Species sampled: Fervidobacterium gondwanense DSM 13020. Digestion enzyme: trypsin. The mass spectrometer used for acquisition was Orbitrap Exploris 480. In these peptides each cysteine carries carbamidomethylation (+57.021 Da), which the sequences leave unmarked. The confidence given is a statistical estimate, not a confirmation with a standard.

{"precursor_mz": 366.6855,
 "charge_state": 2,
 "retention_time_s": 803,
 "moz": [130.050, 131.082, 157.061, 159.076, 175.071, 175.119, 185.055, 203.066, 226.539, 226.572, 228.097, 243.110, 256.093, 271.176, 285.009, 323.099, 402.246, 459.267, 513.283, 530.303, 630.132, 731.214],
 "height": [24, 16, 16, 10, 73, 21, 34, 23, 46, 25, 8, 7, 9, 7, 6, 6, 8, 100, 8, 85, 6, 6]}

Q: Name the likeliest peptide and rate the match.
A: {"DSAGNLR": 0.98}

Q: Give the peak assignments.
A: 131.08 is internal-SA-CO, 159.08 is internal-SA, 175.07 is a2, 175.12 is y1, 185.06 is b2-H2O, 203.07 is b2, 243.11 is internal-AGN, 256.09 is b3-H2O, 271.18 is y2-NH3, 402.25 is y3, 459.27 is y4, 530.30 is y5